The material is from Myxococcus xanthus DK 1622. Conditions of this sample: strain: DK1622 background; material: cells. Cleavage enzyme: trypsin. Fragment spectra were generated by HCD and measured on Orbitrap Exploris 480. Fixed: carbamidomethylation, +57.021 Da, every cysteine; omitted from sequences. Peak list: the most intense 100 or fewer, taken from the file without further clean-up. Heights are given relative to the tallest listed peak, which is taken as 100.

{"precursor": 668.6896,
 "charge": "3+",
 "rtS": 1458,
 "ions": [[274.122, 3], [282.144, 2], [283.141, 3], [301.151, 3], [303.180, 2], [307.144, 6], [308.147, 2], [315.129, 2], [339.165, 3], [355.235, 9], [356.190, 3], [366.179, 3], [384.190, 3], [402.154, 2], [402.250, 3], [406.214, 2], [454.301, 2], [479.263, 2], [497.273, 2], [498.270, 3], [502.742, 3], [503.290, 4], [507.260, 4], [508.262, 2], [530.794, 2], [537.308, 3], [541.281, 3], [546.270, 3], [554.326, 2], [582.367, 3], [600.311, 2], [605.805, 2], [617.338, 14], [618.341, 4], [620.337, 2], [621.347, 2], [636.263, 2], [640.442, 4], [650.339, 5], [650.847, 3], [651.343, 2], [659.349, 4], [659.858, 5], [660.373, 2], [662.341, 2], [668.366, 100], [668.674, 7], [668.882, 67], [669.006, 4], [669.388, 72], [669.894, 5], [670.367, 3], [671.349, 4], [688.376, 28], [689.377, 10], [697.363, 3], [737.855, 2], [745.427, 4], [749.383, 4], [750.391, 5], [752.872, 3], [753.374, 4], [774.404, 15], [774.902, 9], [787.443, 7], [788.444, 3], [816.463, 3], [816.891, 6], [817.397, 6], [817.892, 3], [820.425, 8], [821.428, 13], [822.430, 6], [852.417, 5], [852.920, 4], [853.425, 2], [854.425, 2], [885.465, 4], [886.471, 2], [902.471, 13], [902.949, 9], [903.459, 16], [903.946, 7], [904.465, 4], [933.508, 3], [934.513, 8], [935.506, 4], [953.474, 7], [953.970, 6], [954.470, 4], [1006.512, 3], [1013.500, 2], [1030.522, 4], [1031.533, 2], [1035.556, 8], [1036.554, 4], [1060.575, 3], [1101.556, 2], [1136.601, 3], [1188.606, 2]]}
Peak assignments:
- y6, 688.376
- y5, 617.338
- y8, 902.471
- y6 13C, 689.377
- b3, 355.235
- y7, 787.443
- y15-NH3++ 13C, 817.397
- y15-NH3++, 816.891
- y9-NH3++, 507.260
- b6, 745.427
- y5 13C, 618.341
- y6-NH3, 671.349
- y4, 503.290
- y9, 1030.522
- y6-H2O, 670.367
- b7, 816.463
- y3, 402.250
- y7 13C, 788.444
- internal QVQ, 356.190
- b5, 582.367
- y15-NH3++ 13C2, 817.892
- internal AQD, 315.129
- y2, 303.180
- y11, 1188.606
- y9 13C, 1031.533
- y5-NH3, 600.311
- b4, 454.301
- y9-NH3, 1013.500
- y10, 1101.556
Ranking:
1) IIQVQYASAQDVANTVQR (prob. 99%)
Modified residues: none
Molecular formula: C86H142N26O29
Precursor mass error: +1.7 ppm
Matched intensity: 22%
Cleavages seen: 14 of 17
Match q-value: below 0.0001
Source protein: General secretion pathway protein D (gspD, Q1D9E0)
Residues: 237-254
Measured neutral mass: 2003.047 Da